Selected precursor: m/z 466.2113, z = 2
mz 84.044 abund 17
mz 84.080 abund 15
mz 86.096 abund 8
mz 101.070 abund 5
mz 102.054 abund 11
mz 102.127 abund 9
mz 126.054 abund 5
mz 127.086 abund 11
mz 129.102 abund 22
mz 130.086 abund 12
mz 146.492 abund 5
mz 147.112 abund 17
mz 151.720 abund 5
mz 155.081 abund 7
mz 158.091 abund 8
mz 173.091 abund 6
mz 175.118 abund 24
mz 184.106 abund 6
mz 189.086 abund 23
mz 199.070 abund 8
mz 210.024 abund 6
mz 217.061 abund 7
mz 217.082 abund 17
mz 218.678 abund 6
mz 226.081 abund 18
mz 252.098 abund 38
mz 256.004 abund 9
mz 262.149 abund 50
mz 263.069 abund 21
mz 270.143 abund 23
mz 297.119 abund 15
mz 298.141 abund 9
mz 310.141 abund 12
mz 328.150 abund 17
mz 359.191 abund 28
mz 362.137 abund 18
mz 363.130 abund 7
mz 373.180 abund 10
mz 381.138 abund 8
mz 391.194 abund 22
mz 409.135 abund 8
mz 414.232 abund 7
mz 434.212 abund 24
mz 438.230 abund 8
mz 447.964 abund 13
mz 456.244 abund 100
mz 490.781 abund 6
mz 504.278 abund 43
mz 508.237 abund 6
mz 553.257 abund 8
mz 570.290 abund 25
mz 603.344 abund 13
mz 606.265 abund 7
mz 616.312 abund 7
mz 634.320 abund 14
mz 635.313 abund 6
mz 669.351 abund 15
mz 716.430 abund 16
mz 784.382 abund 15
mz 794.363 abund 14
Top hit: M[+15.9949]DVNPPDK [99%]
Mods: oxidation on M1 | Precursor error: -3.9 ppm | Explained intensity: 39% | Order not fixed by the main ion series: P6-D7
What each peak is:
84.080 immonium K-NH3
129.102 y1-H2O
130.086 y1-NH3
147.112 y1
199.070 b2-CH4SO
263.069 b2
298.141 b3-CH4SO
310.141 int PPD
359.191 y3
362.137 b3
434.212 precursor-CH4SO++
438.230 y4-H2O
456.244 y4
553.257 y5-NH3
570.290 y5
669.351 y6
784.382 y7

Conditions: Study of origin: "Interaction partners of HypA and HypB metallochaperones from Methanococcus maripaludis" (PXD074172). The sample comes from Methanococcus maripaludis. Experimental condition: material: Strep-Tactin affinity-purified protein complexes. The proteins were cleaved with trypsin. Spectra from Orbitrap Fusion Lumos.